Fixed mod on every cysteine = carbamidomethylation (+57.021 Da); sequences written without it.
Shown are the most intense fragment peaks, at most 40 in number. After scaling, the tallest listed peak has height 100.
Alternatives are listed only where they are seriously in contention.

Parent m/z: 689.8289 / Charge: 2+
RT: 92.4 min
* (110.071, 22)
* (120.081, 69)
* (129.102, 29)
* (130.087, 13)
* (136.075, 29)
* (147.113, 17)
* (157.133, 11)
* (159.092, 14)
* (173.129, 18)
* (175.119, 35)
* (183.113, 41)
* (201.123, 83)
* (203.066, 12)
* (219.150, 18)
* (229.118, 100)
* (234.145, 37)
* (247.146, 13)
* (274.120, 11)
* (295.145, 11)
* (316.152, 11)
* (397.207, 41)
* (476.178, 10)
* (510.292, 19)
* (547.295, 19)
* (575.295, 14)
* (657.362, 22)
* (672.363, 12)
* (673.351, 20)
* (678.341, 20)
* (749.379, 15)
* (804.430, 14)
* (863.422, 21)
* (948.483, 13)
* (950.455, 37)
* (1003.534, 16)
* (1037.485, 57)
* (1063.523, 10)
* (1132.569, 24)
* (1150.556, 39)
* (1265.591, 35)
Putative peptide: LDSDGSFFLYSK - firm
Modifications: none
Molecular formula: C64H91N13O21
Theoretical neutral mass: 1377.6452 Da
Error: -1.4 ppm
Bond coverage: 9 of 11
Neutral mass: 1377.643 Da
Specificity: one end was not made by the enzyme
Stretches of unproven order: L1-D2, G5-S6
Marked peaks: F immonium = 120.081 | y1-H2O = 129.102 | y1-NH3 = 130.087 | Y immonium = 136.075 | y1 = 147.113 | a2 = 201.123 | int(DS) = 203.066 | b2 = 229.118 | y2 = 234.145 | int(FF) = 295.145 | b3 = 316.152 | y3 = 397.207 | y4 = 510.292 | y5 = 657.362 | y6 = 804.430 | y8 = 948.483

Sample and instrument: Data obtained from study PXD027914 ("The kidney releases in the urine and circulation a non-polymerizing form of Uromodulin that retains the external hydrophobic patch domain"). The sample material stems from Homo sapiens. The sample was digested using trypsin. Fragmentation was carried out by HCD.